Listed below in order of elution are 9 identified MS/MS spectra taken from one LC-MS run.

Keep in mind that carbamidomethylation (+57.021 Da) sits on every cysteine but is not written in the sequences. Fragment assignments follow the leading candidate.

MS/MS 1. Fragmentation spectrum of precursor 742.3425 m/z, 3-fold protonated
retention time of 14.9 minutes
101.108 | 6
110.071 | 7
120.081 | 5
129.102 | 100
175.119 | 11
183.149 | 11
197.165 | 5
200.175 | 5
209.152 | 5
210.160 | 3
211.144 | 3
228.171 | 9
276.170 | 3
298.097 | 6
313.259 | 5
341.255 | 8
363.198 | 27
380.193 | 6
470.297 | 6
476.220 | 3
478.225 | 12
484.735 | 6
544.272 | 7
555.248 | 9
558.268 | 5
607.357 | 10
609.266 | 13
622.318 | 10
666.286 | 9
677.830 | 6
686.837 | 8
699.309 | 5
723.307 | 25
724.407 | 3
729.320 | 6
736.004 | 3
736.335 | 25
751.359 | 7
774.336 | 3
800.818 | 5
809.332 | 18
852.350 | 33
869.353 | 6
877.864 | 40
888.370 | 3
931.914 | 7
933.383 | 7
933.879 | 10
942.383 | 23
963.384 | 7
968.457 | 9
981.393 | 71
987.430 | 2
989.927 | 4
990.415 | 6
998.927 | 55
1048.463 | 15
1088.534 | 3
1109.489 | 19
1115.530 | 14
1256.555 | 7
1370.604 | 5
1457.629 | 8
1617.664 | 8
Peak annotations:
- 101.108: a1
- 110.071: Imm-H
- 120.081: Imm-F
- 175.119: y1
- 200.175: a2
- 210.160: b2-H2O
- 211.144: b2-NH3
- 228.171: b2
- 276.170: int. FK
- 298.097: int. HC
- 313.259: a3
- 341.255: b3
- 363.198: y3
- 380.193: int. IEH
- 470.297: b4
- 476.220: b8-NH3++
- 478.225: y4
- 484.735: b8++
- 555.248: y9++
- 558.268: b9++
- 607.357: b5
- 609.266: y5
- 622.318: b10++
- 666.286: y16+++
- 677.830: b11-H2O++
- 686.837: b11++
- 699.309: y17+++
- 723.307: y6
- 729.320: y12++
- 736.004: prec-H2O+++
- 736.335: prec-NH3+++
- 751.359: b12++
- 800.818: y13-NH3++
- 809.332: y13++
- 852.350: y7
- 869.353: y14-NH3++
- 877.864: y14++
- 933.383: y15-H2O++
- 933.879: y15-NH3++
- 942.383: y15++
- 963.384: y8-H2O
- 968.457: b8
- 981.393: y8
- 989.927: y16-H2O++
- 990.415: y16-NH3++
- 998.927: y16++
- 1048.463: y17++
- 1109.489: y9
- 1115.530: b9
- 1256.555: y10
- 1370.604: y11
- 1457.629: y12
- 1617.664: y13
Candidate: KVIEHCSNFKEENMDTSR via the M+1 peak 0.99

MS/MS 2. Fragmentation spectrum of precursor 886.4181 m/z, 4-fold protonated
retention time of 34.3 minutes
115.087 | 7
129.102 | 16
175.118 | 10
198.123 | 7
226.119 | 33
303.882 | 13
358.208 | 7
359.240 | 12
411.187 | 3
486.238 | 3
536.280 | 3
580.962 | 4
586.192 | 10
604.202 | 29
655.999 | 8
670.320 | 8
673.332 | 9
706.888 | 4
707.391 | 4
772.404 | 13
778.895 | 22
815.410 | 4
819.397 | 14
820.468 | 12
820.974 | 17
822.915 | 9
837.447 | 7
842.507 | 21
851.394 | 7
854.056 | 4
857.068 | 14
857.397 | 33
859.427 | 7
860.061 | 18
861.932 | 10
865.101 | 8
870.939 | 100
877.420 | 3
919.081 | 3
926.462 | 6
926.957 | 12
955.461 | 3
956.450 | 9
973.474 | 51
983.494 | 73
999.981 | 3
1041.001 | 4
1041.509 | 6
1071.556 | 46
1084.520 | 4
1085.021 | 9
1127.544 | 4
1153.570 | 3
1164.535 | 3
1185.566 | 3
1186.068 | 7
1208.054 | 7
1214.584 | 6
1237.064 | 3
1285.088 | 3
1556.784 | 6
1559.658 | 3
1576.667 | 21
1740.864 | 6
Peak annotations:
- 175.118: y1
- 198.123: int. QP-CO
- 226.119: int. QP
- 358.208: b3
- 359.240: y3
- 411.187: int. PSPE
- 486.238: int. PEMK
- 536.280: y9++
- 580.962: y15+++
- 604.202: int. PGSCSD
- 655.999: y17+++
- 670.320: int. PSPEMK
- 673.332: b6
- 772.404: b7
- 778.895: y13++
- 837.447: y7
- 857.068: y23+++
- 857.397: y23+++ isotope
- 859.427: b8
- 861.932: y15-H2O++
- 870.939: y15++
- 926.462: y16-NH3++
- 926.957: y16-NH3++ isotope
- 955.461: b9-H2O
- 956.450: b9-NH3
- 973.474: b9
- 983.494: y17++
- 1041.001: y18++
- 1041.509: y18++ isotope
- 1071.556: y9
- 1084.520: y19++
- 1085.021: y19++ isotope
- 1127.544: b11
- 1164.535: y20++
- 1208.054: y21++
- 1214.584: b12
- 1285.088: y23++
- 1556.784: y13
- 1559.658: b15-NH3
- 1576.667: b15
- 1740.864: y15
Candidate: KTQPSMVSNPGSCSDPQPSPEMKPHSYLDAIR via the M+1 peak 0.99

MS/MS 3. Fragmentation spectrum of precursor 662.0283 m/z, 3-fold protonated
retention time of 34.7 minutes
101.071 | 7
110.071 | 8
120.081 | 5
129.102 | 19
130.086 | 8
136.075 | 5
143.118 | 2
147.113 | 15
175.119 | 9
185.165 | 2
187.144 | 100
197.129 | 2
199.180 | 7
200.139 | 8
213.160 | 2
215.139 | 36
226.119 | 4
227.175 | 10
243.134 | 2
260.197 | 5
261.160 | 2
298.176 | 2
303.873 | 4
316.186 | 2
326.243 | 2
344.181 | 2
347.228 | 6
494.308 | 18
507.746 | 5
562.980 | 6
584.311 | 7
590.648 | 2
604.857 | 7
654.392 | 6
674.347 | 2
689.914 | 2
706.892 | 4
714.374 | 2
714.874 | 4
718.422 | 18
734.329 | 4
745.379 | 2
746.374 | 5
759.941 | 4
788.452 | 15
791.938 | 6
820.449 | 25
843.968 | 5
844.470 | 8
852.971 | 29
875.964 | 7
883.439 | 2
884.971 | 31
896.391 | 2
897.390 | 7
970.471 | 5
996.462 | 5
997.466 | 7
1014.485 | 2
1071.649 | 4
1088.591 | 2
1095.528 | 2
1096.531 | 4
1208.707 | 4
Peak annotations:
- 110.071: Imm-H
- 129.102: y1-H2O
- 130.086: y1-NH3
- 147.113: y1
- 187.144: a2
- 197.129: b2-H2O
- 215.139: b2
- 243.134: int. LE
- 260.197: y2
- 316.186: a3
- 344.181: b3
- 347.228: y3
- 604.857: y11++
- 654.392: y12++
- 689.914: y13++
- 718.422: y14++
- 759.941: y15-CH4SO++
- 788.452: y16-CH4SO++
- 791.938: y15++
- 820.449: y16++
- 852.971: y17-CH4SO++
- 875.964: y17-H2O++
- 884.971: y17++
- 1071.649: y10
- 1208.707: y11
Candidate: TLEGM[+15.9949]GAVHALRGEVVSIK via the M+1 peak 0.99

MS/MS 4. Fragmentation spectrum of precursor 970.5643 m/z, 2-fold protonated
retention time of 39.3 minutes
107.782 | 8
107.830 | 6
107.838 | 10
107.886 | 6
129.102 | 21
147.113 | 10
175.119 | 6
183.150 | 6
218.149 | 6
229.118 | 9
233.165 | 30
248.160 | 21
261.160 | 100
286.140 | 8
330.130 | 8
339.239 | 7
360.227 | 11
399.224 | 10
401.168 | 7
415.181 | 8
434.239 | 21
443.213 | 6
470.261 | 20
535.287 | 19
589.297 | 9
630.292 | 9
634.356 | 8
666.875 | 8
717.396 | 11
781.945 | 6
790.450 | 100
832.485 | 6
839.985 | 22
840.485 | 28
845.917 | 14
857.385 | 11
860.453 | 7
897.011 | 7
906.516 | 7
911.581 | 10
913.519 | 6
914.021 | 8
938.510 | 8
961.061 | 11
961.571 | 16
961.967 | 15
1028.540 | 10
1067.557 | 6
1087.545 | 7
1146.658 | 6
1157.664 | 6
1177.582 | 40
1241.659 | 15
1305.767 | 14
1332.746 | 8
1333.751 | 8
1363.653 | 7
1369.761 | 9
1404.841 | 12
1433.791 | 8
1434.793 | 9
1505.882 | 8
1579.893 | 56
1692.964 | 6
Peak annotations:
- 129.102: y1-H2O
- 147.113: y1
- 229.118: int. EV
- 233.165: a2
- 248.160: y2
- 261.160: b2
- 339.239: int. PIK
- 360.227: b3
- 434.239: y3
- 535.287: y4
- 634.356: y5
- 790.450: y14++
- 839.985: y15++
- 840.485: y15++ isotope
- 860.453: y7
- 897.011: b16++
- 911.581: b8
- 913.519: y16++
- 914.021: y16++ isotope
- 961.061: prec-H2O++
- 961.571: prec-H2O++ isotope
- 1028.540: y9
- 1241.659: y11
- 1305.767: b12
- 1369.761: y12
- 1404.841: b13
- 1505.882: b14
- 1579.893: y14
Candidate: IFVPIKGRPAPEVTWTK via the M+1 peak 0.99

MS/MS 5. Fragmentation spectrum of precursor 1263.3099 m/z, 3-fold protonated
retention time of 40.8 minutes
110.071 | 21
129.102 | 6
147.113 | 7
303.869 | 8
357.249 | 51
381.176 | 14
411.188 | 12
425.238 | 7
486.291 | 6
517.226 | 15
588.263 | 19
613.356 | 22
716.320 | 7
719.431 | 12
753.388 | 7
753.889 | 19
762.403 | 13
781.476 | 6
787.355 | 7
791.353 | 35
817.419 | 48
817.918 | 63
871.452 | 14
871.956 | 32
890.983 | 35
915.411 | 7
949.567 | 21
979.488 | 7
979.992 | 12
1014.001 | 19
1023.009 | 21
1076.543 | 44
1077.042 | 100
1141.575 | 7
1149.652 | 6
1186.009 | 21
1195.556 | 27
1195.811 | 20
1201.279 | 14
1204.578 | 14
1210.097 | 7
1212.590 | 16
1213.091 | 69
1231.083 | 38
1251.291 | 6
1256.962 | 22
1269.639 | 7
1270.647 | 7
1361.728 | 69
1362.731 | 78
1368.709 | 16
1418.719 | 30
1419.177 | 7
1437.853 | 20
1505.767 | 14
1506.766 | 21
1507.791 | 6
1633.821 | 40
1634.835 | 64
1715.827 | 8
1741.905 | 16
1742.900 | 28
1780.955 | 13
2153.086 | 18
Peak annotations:
- 110.071: Imm-H
- 129.102: y1-H2O
- 147.113: y1
- 357.249: y3
- 381.176: int. PPAD
- 411.188: int. PPES
- 425.238: int. PVVE
- 486.291: y4
- 517.226: b5
- 588.263: b6
- 716.320: b7
- 753.388: b15++
- 753.889: b15++ isotope
- 781.476: y7
- 787.355: b8
- 817.419: b16++
- 817.918: b16++ isotope
- 871.452: y17++
- 871.956: y17++ isotope
- 915.411: b10
- 949.567: y9
- 979.488: y19++
- 979.992: y19++ isotope
- 1014.001: b20-NH3++
- 1076.543: y21++
- 1077.042: y21++ isotope
- 1141.575: b12
- 1149.652: y11
- 1212.590: b24++
- 1213.091: b24++ isotope
- 1269.639: b13
- 1270.647: b13 isotope
- 1361.728: y13
- 1362.731: y13 isotope
- 1368.709: b14
- 1505.767: b15
- 1506.766: b15 isotope
- 1633.821: b16
- 1634.835: y32++
- 1741.905: y17
- 1742.900: y17 isotope
Candidate: NAHGHAQAGALLQVHQPPESPPADPDEAPAPVVEPLK via the M+3 peak 0.99

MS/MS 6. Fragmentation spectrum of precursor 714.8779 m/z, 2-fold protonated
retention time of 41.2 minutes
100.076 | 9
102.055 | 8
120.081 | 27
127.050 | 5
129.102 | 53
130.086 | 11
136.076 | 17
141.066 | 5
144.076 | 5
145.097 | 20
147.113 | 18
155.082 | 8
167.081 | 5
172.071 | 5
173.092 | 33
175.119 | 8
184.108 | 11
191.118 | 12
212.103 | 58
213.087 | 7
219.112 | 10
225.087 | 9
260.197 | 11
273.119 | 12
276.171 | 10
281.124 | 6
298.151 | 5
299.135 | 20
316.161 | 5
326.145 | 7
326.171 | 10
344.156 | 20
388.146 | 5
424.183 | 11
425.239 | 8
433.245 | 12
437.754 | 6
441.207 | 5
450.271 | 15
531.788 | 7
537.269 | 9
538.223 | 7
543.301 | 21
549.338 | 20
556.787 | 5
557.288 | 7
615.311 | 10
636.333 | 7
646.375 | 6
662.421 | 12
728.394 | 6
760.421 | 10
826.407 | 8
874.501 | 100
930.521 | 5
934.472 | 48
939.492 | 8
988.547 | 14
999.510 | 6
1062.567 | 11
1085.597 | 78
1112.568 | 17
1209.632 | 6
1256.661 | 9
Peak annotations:
- 129.102: y1-H2O
- 130.086: y1-NH3
- 144.076: int. GN-CO
- 145.097: a2
- 147.113: y1
- 155.082: b2-H2O
- 172.071: int. GN
- 173.092: b2
- 212.103: b3-H2O
- 213.087: int. PD
- 260.197: y2
- 273.119: int. TGN
- 316.161: a4
- 326.145: b4-H2O
- 326.171: int. PDI
- 344.156: b4
- 424.183: b5-NH3
- 425.239: int. PDIV
- 433.245: y3-NH3
- 437.754: y7++
- 441.207: b5
- 450.271: y3
- 537.269: int. PNPDI
- 538.223: b6-NH3
- 543.301: y9++
- 549.338: y4
- 615.311: int. PDIVW[+3.9949]
- 636.333: int. PNPDIV
- 662.421: y5
- 728.394: int. PDIVW[+3.9949]L
- 760.421: y6-NH3
- 874.501: y7
- 988.547: y8
- 1085.597: y9
- 1256.661: y11
Candidate: ATGNPNPDIVW[+3.9949]LK 0.90

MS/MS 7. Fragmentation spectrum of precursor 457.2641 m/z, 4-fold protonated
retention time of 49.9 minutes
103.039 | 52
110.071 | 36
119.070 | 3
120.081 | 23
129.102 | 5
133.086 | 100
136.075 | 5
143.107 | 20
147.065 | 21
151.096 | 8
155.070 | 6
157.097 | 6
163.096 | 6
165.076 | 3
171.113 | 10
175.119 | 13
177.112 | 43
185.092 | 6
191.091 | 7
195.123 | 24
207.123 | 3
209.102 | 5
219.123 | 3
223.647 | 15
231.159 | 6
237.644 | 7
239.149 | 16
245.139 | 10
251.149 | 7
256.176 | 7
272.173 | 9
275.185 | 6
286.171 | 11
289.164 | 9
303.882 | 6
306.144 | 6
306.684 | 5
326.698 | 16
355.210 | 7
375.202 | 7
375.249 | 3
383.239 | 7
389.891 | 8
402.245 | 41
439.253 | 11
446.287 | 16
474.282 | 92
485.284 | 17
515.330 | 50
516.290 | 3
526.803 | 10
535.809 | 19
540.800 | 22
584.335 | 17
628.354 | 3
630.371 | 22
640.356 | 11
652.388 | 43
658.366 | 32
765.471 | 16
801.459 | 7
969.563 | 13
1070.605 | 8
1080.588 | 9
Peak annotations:
- 110.071: Imm-H
- 120.081: b2-NH3++
- 157.097: int. PS-CO
- 171.113: int. LG
- 175.119: y1
- 185.092: int. PS
- 237.644: b4++
- 239.149: b2-NH3
- 251.149: int. LH
- 256.176: b2
- 286.171: b5++
- 306.144: int. TGF
- 326.698: y6++
- 375.249: a3
- 383.239: y7++
- 389.891: y11+++
- 402.245: y4
- 446.287: a4
- 474.282: b4
- 485.284: y9++
- 515.330: y5
- 526.803: y10-H2O++
- 535.809: y10++
- 584.335: y11++
- 630.371: a6
- 640.356: b6-H2O
- 652.388: y6
- 658.366: b6
- 765.471: y7
- 969.563: y9
- 1070.605: y10
Candidate: VRFAPSPTGFLHLGGLR via the M+1 peak 0.99

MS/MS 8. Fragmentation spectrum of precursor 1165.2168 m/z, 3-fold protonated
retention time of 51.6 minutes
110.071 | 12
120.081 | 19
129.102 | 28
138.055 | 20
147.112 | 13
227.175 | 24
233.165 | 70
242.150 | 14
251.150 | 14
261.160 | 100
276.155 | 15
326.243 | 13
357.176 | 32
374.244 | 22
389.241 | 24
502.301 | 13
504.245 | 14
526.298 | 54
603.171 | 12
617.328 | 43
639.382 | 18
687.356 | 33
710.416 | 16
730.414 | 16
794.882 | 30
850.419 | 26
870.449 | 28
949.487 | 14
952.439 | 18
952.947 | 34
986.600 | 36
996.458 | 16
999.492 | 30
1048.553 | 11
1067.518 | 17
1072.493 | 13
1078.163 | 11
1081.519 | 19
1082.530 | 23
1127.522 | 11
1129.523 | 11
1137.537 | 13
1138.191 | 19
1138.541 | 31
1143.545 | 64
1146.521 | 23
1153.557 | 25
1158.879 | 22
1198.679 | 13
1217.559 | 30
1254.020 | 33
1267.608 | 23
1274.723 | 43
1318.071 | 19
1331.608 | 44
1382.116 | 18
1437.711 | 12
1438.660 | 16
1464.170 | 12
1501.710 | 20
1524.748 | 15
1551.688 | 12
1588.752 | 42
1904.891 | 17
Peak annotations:
- 110.071: Imm-H
- 120.081: Imm-F
- 129.102: y1-H2O
- 147.112: y1
- 233.165: a2
- 242.150: int. LQ
- 251.150: int. LH
- 261.160: b2
- 276.155: y2
- 357.176: int. LQD
- 374.244: b3
- 389.241: y3
- 502.301: b4
- 504.245: int. FLQD
- 526.298: y4
- 603.171: int. PDCDD
- 617.328: b5
- 639.382: y5
- 710.416: y6
- 730.414: b6
- 794.882: b13++
- 870.449: y7
- 952.439: b15++
- 952.947: b15++ isotope
- 986.600: b8
- 999.492: y8
- 1072.493: b18-NH3++
- 1082.530: y9-CH4SO
- 1146.521: y9
- 1153.557: y10-CH4SO
- 1158.879: prec-NH3+++
- 1198.679: b10
- 1217.559: y10
- 1267.608: y11-CH4SO
- 1331.608: y11
- 1437.711: y13-CH4SO
- 1501.710: y13
- 1524.748: y14-CH4SO
- 1588.752: b13
Candidate: IFLQDIKKPDCDDWESGLNAM[+15.9949]ECALHLEK via the M+2 peak 0.98

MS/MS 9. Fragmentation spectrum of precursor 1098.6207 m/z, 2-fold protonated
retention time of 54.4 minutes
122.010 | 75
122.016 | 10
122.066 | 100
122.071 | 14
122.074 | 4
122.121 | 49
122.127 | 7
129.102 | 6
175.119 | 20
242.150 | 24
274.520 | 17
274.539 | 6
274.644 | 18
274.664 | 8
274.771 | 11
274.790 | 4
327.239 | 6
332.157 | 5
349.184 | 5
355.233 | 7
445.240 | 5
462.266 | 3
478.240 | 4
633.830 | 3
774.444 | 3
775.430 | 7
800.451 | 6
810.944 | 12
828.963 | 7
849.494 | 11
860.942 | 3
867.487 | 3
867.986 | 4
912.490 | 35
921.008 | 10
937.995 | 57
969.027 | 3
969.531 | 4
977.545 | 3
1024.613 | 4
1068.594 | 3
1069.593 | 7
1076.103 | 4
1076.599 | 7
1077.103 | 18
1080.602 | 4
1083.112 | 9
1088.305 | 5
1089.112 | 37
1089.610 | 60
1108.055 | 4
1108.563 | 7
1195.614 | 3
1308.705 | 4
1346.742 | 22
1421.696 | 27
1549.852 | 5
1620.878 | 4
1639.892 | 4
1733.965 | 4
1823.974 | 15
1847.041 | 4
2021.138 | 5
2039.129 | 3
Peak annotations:
- 175.119: y1
- 242.150: b3
- 327.239: a4
- 332.157: y3-NH3
- 349.184: y3
- 355.233: b4
- 445.240: y4-NH3
- 462.266: y4
- 774.444: y7
- 775.430: b16++
- 800.451: y15++
- 810.944: b17++
- 828.963: y16++
- 849.494: b9
- 867.487: b18++
- 867.986: b18++ isotope
- 912.490: y18-NH3++
- 921.008: y18++
- 969.027: y19-NH3++
- 969.531: y19-NH3++ isotope
- 977.545: y19++
- 1089.112: prec-H2O++
- 1089.610: prec-NH3++
- 1308.705: b14
- 1346.742: y13
- 1549.852: b16
- 1620.878: b17
- 1639.892: y16-NH3
- 1733.965: b18
- 1823.974: y18-NH3
- 1847.041: b19
- 2021.138: b21
Candidate: AGLLPSGPRPGYAAIQALLSSR via the M+1 peak 0.99

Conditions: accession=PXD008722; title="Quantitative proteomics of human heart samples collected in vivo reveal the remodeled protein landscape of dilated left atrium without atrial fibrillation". Sample from Homo sapiens. Recorded for this sample: material: right atrium biopsy; clinical group: mitral valve regurgitation; fraction: 7. The protease here was trypsin. Instrument: Q Exactive (fragmentation by HCD).